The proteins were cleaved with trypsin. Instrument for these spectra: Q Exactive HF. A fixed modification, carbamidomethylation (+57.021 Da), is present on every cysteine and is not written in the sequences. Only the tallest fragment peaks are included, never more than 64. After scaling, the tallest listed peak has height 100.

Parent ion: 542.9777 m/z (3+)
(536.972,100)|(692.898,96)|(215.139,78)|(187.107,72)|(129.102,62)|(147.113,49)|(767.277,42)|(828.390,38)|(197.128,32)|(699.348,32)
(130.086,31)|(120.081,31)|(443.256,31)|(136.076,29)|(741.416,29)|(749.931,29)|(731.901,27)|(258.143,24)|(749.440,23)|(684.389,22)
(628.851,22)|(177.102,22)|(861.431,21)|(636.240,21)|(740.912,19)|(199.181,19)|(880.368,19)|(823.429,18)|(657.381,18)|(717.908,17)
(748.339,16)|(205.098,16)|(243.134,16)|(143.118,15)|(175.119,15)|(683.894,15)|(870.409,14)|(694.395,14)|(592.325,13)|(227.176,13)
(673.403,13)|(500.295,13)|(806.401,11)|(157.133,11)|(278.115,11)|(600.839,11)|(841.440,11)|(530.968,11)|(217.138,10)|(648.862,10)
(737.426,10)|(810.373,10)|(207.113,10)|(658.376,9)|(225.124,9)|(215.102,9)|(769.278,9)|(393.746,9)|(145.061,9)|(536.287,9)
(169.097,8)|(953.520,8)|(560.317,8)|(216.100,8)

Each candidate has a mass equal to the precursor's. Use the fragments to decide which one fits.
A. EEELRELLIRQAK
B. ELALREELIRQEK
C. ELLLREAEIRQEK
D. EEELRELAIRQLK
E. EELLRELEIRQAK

B - ELALREELIRQEK. b and y ions matched in the spectrum: 3 for A, 11 for B, 7 for C, 3 for D and 3 for E.

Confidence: confident, 99%
Interpreted peaks: 129.102 [y1-H2O], 130.086 [y1-NH3], 147.113 [y1], 199.181 [internal LI-CO], 215.139 [a2], 225.124 [b2-H2O], 227.176 [internal LI], 243.134 [b2], 258.143 [y2-H2O], 393.746 [y6^2], 536.972 [precursor-H2O^3], 560.317 [y4], 592.325 [y9-NH3^2], 600.839 [y9^2], 648.862 [y10-NH3^2], 657.381 [y10^2], 673.403 [y5], 683.894 [y11-H2O^2], 684.389 [y11-NH3^2], 692.898 [y11^2], 694.395 [b6-H2O], 731.901 [b12-H2O^2], 740.912 [b12^2], 741.416 [b12^2 isotope], 749.440 [y12^2], 823.429 [b7-H2O], 841.440 [b7]